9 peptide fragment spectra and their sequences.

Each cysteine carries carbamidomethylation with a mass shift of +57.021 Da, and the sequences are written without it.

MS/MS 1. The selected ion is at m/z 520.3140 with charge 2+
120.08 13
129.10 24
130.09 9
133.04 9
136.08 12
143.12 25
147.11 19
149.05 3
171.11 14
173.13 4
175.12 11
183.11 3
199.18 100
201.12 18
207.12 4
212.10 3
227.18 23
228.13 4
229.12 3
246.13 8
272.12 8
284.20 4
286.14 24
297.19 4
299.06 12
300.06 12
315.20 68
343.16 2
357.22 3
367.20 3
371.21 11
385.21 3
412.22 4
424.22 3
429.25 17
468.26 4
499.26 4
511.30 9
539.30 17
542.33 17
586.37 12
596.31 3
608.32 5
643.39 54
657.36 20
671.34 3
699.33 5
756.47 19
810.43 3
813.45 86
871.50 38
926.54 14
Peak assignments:
- 147.11: y1
- 315.20: y3
- 429.25: y4
- 542.33: y5
- 657.36: y6
- 813.45: y8
- 926.54: y9
- 227.18: b2
- 284.20: b3
- 129.10: y1-H2O
- 130.09: y1-NH3
- 201.12: y2-NH3
- 297.19: y3-H2O
- 412.22: y4-NH3
- 199.18: a2
- 143.12: int(IG-CO)
- 171.11: int(IG)
- 212.10: int(NP)
- 228.13: int(LN)
- 229.12: int(DL)
- 272.12: int(GVD)
- 343.16: int(DLN)
- 385.21: int(IGVD)
Candidate: IIGVDLNPAK (98%)
PTMs: none
Intensity explained: 61%
Bond coverage: 8 of 9
Measured neutral mass: 1038.613 Da

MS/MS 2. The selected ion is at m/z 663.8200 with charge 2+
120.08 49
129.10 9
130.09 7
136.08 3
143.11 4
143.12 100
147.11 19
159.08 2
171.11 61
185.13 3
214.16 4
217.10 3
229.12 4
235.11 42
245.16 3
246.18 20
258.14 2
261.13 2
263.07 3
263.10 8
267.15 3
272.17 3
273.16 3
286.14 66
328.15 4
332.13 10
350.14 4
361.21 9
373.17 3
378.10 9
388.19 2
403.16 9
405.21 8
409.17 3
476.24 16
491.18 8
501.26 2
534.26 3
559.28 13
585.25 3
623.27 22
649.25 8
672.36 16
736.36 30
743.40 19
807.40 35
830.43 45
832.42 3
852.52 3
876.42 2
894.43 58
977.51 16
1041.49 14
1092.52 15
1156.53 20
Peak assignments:
- 147.11: y1
- 246.18: y2
- 361.21: y3
- 476.24: y4
- 623.27: y5
- 736.36: y6
- 807.40: y7
- 894.43: y8
- 1041.49: y9
- 1156.53: y10
- 171.11: b2
- 286.14: b3
- 129.10: y1-H2O
- 130.09: y1-NH3
- 559.28: y5-CH4SO
- 672.36: y6-CH4SO
- 743.40: y7-CH4SO
- 830.43: y8-CH4SO
- 876.42: y8-H2O
- 143.12: a2
- 258.14: a3
- 159.08: int(SA)
- 185.13: int(AL)
- 217.10: int(FS-H2O)
- 229.12: int(LD)
- 235.11: int(FS)
- 261.13: int(LM(+15.99))
- 263.10: int(DF)
- 332.13: int(DFS-H2O)
- 350.14: int(DFS)
- 378.10: int(M(+15.99)DD)
- 491.18: int(LM(+15.99)DD)
- 120.08: imm F
Candidate: GLDFSALM(+15.99)DDVK (99%)
PTMs: oxidation on M8
Intensity explained: 87%
Bond coverage: 10 of 11
Measured neutral mass: 1325.625 Da

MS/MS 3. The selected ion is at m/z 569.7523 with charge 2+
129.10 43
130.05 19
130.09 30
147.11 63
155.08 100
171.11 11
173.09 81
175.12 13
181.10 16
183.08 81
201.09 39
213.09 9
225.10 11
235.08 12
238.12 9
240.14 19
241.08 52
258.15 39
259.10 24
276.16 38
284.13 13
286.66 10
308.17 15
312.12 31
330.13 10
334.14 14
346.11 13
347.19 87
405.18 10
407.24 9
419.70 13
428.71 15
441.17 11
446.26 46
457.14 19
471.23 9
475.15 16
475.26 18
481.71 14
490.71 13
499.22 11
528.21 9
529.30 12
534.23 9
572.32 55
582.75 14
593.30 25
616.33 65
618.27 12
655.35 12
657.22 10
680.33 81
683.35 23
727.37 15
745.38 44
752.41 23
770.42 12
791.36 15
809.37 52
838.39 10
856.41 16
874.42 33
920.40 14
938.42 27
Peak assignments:
- 147.11: y1
- 276.16: y2
- 347.19: y3
- 446.26: y4
- 593.30: y5
- 680.33: y6
- 809.37: y7
- 938.42: y8
- 201.09: b2
- 330.13: b3
- 129.10: y1-H2O
- 130.09: y1-NH3
- 258.15: y2-H2O
- 529.30: y5-CH4SO
- 616.33: y6-CH4SO
- 745.38: y7-CH4SO
- 791.36: y7-H2O
- 874.42: y8-CH4SO
- 920.40: y8-H2O
- 183.08: b2-H2O
- 312.12: b3-H2O
- 441.17: b4-H2O
- 173.09: a2
- 171.11: int(VA)
- 235.08: int(SM(+15.99))
- 241.08: int(EE-H2O)
- 259.10: int(EE)
- 334.14: int(SM(+15.99)V)
- 405.18: int(SM(+15.99)VA)
Candidate: EAEESM(+15.99)VAEK (99%)
PTMs: oxidation on M6
Intensity explained: 65%
Bond coverage: 8 of 9
Measured neutral mass: 1137.490 Da

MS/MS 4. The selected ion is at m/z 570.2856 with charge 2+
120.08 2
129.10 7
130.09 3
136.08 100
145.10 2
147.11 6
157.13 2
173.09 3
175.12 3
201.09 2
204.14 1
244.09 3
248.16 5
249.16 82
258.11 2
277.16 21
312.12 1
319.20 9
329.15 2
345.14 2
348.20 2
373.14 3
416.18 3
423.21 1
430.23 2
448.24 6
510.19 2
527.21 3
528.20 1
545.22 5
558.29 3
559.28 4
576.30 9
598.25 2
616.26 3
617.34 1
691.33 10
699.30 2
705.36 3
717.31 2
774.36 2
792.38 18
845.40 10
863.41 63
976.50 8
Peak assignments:
- 147.11: y1
- 248.16: y2
- 319.20: y3
- 448.24: y4
- 576.30: y5
- 691.33: y6
- 792.38: y7
- 863.41: y8
- 976.50: y9
- 277.16: b2
- 348.20: b3
- 129.10: y1-H2O
- 130.09: y1-NH3
- 430.23: y4-H2O
- 558.29: y5-H2O
- 559.28: y5-NH3
- 774.36: y7-H2O
- 845.40: y8-H2O
- 423.21: y8-H2O²⁺
- 249.16: a2
- 145.10: int(AT-CO)
- 173.09: int(AT)
- 201.09: int(EA)
- 244.09: int(DQ)
- 258.11: int(QE)
- 329.15: int(QEA)
- 345.14: int(TDQ)
- 373.14: int(DQE)
- 416.18: int(ATDQ)
- 136.08: imm Y
Candidate: YLATDQEATK (99%)
PTMs: none
Intensity explained: 92%
Bond coverage: 9 of 9
Measured neutral mass: 1138.557 Da

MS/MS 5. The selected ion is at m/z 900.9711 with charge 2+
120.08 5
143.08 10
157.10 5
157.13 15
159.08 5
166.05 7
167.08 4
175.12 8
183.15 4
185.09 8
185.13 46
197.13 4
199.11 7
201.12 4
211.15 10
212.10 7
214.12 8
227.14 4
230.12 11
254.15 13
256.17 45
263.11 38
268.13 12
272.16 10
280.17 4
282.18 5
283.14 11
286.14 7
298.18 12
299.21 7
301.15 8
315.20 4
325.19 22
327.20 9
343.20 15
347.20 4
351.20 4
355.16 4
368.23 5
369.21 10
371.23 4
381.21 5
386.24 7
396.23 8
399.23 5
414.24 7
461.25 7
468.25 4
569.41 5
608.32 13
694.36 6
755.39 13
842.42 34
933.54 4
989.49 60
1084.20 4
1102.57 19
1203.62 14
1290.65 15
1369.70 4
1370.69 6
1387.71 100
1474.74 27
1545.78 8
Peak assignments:
- 175.12: y1
- 461.25: y4
- 608.32: y5
- 755.39: y6
- 842.42: y7
- 989.49: y8
- 1102.57: y9
- 1203.62: y10
- 1290.65: y11
- 1387.71: y12
- 694.36: y12²⁺
- 1474.74: y13
- 1545.78: y14
- 185.13: b2
- 256.17: b3
- 327.20: b4
- 414.24: b5
- 1369.70: y12-H2O
- 1370.69: y12-NH3
- 396.23: b5-H2O
- 157.13: a2
- 299.21: a4
- 386.24: a5
- 143.08: int(AA)
- 157.10: int(SP-CO)
- 159.08: int(AS)
- 167.08: int(SP-H2O)
- 185.09: int(SP)
- 212.10: int(AAS-H2O)
- 214.12: int(AAA)
- 230.12: int(AAS)
- 268.13: int(PST-H2O)
- 286.14: int(PST)
- 301.15: int(AAAS)
- 399.23: int(PSTI)
- 120.08: imm F
Candidate: LAAASPSTIFSFFNTAR (99%)
PTMs: none
Intensity explained: 72%
Bond coverage: 13 of 16
Measured neutral mass: 1799.928 Da

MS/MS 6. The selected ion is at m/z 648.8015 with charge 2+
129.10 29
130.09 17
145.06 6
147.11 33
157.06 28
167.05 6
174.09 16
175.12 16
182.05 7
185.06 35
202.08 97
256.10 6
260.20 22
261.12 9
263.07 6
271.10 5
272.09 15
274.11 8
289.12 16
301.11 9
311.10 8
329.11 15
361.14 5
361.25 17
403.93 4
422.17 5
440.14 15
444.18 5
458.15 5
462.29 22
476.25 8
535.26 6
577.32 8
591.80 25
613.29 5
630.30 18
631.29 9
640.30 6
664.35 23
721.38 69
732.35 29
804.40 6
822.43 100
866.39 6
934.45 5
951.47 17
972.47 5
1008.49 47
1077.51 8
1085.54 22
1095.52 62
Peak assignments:
- 147.11: y1
- 260.20: y2
- 361.25: y3
- 462.29: y4
- 577.32: y5
- 664.35: y6
- 721.38: y7
- 822.43: y8
- 951.47: y9
- 1008.49: y10
- 1095.52: y11
- 202.08: b2
- 289.12: b3
- 129.10: y1-H2O
- 130.09: y1-NH3
- 934.45: y9-NH3
- 1077.51: y11-H2O
- 185.06: b2-NH3
- 271.10: b3-H2O
- 272.09: b3-NH3
- 329.11: b4-NH3
- 458.15: b5-NH3
- 174.09: a2
- 261.12: a3
- 145.06: int(SG)
- 256.10: int(SGE-H2O)
- 274.11: int(SGE)
- 361.14: int(TGSD)
Candidate: SNSGETGSDTTLK (99%)
PTMs: none
Intensity explained: 74%
Bond coverage: 11 of 12
Measured neutral mass: 1295.588 Da

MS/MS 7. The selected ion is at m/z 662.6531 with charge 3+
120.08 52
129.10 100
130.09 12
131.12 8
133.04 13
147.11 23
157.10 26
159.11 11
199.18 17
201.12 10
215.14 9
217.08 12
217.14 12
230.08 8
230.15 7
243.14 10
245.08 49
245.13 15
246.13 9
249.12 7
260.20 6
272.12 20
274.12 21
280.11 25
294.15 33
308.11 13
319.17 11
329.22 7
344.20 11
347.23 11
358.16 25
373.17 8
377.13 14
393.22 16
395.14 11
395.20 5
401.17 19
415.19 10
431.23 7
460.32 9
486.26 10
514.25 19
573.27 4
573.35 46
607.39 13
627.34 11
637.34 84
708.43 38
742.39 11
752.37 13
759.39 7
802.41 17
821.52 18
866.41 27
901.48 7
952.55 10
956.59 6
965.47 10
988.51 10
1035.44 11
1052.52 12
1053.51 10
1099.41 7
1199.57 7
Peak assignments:
- 147.11: y1
- 294.15: y2
- 393.22: y3
- 637.34: y5
- 319.17: y5²⁺
- 752.37: y6
- 866.41: y7
- 965.47: y8
- 1052.52: y9
- 1199.57: y10
- 157.10: b2
- 272.12: b3
- 401.17: b4
- 514.25: b5
- 627.34: b6
- 130.09: y1-NH3
- 230.15: y2-CH4SO
- 329.22: y3-CH4SO
- 573.35: y5-CH4SO
- 802.41: y7-CH4SO
- 988.51: y9-CH4SO
- 129.10: a2
- 373.17: a4
- 486.26: a5
- 215.14: int(EI-CO)
- 217.08: int(DE-CO)
- 217.14: int(PF-CO)
- 230.08: int(ND)
- 243.14: int(EI)
- 245.08: int(DE)
- 245.13: int(PF)
- 246.13: int(IC-CO)
- 274.12: int(IC)
- 280.11: int(CF-CO)
- 308.11: int(CF)
- 344.20: int(PFV)
- 358.16: int(DEI)
- 377.13: int(CFS-H2O)
- 395.14: int(CFS)
- 120.08: imm F
- 133.04: imm C(cam)
Candidate: GVDEIICFSVNDPFVM(+15.99)K (99%)
PTMs: oxidation on M16
Intensity explained: 78%
Bond coverage: 14 of 16
Taxon: Arabidopsis thaliana
Measured neutral mass: 1984.937 Da

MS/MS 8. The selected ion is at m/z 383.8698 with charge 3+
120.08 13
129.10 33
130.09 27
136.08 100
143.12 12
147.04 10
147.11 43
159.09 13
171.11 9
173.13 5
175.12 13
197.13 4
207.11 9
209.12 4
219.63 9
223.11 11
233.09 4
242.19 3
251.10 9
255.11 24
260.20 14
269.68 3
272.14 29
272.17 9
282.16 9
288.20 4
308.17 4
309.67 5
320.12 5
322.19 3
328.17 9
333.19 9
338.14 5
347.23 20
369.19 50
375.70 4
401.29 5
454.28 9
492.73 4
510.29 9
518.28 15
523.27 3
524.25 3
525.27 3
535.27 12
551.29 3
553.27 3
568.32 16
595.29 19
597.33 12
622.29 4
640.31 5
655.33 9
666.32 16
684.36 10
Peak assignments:
- 147.11: y1
- 260.20: y2
- 347.23: y3
- 510.29: y4
- 597.33: y5
- 684.36: y6
- 272.14: b2
- 369.19: b3
- 553.27: b5
- 640.31: b6
- 129.10: y1-H2O
- 130.09: y1-NH3
- 242.19: y2-H2O
- 255.11: b2-NH3
- 535.27: b5-H2O
- 622.29: b6-H2O
- 223.11: int(SY-CO)
- 233.09: int(SY-H2O)
- 251.10: int(SY)
- 320.12: int(SSY-H2O)
- 338.14: int(SSY)
- 136.08: imm Y
Candidate: DRPPSSYSLK (99%)
PTMs: none
Intensity explained: 62%
Bond coverage: 8 of 9
Taxon: Arabidopsis thaliana
Measured neutral mass: 1148.588 Da

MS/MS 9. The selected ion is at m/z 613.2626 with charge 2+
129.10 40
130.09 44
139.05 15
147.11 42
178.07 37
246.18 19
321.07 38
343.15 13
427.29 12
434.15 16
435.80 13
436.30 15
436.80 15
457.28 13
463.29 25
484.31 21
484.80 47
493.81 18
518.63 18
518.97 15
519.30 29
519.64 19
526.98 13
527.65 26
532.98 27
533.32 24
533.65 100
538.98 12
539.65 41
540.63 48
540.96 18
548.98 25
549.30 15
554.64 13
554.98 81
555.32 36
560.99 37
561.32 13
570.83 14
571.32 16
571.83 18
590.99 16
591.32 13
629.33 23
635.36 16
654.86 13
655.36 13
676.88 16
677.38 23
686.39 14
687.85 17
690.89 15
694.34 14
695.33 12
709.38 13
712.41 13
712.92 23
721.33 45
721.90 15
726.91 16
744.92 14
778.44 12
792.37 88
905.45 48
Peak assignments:
- 721.33: y6
- 792.37: y7
- 905.45: y8
- 321.07: b2
- 434.15: b3
Candidate: CCIAGCSEIR (90%)
PTMs: only the fixed ones
Intensity explained: 15%
Bond coverage: 3 of 9
Measured neutral mass: 1224.511 Da

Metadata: Source organism: Arabidopsis thaliana. Proteins were subjected to digestion with trypsin. Which instrument? Q Exactive.